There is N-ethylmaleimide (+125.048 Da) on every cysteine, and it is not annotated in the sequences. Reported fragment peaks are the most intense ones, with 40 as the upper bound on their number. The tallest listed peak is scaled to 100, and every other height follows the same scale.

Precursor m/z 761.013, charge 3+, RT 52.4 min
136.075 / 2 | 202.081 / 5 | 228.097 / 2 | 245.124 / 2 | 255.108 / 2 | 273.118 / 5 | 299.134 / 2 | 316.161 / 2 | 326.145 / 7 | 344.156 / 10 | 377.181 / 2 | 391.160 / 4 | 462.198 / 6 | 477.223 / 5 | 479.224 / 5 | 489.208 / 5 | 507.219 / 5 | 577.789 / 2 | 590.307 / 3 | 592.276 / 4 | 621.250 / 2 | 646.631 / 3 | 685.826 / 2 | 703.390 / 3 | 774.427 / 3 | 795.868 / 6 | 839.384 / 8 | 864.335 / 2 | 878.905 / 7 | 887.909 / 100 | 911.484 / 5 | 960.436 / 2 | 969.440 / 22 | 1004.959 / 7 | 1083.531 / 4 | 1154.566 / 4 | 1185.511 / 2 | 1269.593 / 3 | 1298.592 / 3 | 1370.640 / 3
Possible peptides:
1. SGGAAYPSGYTDAGDHALIGNMR (very high)
Mods: none | Chemical formula: C96H145N29O34S | Cleavages seen: 15 of 22 | Order not fixed by the main ion series: S1-G3, G9-Y10, G14-D15, G20-R23
Assignments:
ion	m/z
immonium Y	136.075
b3	202.081
a4	245.124
b4-H2O	255.108
b4	273.118
a5	316.161
b5-H2O	326.145
b5	344.156
y4	477.223
a6	479.224
b6-H2O	489.208
b6	507.219
y11(2+)	577.789
y5	590.307
internal PSGYTD	621.250
y13(2+)	685.826
y6	703.390
y7	774.427
y15(2+)	795.868
y16(2+)	839.384
y17-H2O(2+)	878.905
y17(2+)	887.909
y8	911.484
y18-H2O(2+)	960.436
y18(2+)	969.440
y19(2+)	1004.959
y10	1083.531
y11	1154.566
y12	1269.593
y13	1370.640

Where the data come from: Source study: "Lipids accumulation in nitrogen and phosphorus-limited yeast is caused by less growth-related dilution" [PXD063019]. Species listed for the study: Yarrowia lipolytica and Rhodotorula toruloides. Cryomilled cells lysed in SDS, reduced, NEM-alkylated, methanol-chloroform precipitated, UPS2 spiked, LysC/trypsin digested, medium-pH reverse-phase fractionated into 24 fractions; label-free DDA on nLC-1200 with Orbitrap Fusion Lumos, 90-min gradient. Cleavage enzyme: trypsin. Fragmentation: HCD.